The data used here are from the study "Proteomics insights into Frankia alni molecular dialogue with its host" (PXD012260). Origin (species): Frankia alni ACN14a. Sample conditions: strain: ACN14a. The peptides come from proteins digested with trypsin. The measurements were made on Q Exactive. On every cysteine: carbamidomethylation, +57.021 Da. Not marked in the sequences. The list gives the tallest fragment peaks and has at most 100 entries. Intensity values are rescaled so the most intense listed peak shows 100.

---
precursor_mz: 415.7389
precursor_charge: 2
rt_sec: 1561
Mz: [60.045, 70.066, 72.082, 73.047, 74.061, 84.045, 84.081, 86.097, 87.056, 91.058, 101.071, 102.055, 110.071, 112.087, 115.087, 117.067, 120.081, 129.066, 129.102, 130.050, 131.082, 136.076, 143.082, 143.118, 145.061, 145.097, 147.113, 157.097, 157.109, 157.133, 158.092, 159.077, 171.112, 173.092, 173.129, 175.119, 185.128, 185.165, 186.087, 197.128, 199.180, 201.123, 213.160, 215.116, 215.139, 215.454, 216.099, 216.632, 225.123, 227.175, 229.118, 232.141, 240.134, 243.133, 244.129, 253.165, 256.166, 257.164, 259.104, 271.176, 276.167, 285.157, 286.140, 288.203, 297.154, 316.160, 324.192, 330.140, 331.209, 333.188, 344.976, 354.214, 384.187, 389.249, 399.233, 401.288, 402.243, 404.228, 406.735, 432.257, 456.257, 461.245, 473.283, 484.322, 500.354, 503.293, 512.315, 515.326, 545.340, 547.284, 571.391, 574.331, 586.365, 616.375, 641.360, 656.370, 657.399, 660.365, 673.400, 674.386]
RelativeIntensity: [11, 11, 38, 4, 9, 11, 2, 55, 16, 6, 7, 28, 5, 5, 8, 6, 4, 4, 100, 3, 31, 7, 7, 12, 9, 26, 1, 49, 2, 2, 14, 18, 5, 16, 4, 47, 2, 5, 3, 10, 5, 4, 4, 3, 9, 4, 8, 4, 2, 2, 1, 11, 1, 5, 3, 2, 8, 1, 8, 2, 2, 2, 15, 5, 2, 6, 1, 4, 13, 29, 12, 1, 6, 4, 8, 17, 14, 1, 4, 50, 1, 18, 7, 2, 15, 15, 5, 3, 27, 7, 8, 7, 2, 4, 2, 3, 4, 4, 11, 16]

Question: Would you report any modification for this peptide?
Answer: No, none to report.

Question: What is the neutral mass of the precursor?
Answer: 829.463 Da, i.e. (m/z − 1.00728) × 2.

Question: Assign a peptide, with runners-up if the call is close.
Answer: GVEIVTGR
How sure: 0.99

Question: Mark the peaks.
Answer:
72.082	imm V
74.061	imm T
84.045	imm E-H2O
86.097	imm L/I
102.055	imm E
112.087	imm R-NH3
129.102	a2+
131.082	internal TG-CO
157.097	b2+
157.109	y1-H2O+
158.092	y1-NH3+
159.077	internal TG
173.129	internal VT-CO
175.119	y1+
185.165	internal IV-CO
201.123	internal VT
213.160	internal IV
215.116	y2-NH3+
215.139	internal EI-CO
216.632	y4++
225.123	internal EI-H2O
229.118	internal VE
232.141	y2+
243.133	internal EI
286.140	b3+
316.160	y3-NH3+
333.188	y3+
406.735	prec-H2O++
432.257	y4+
545.340	y5+
674.386	y6+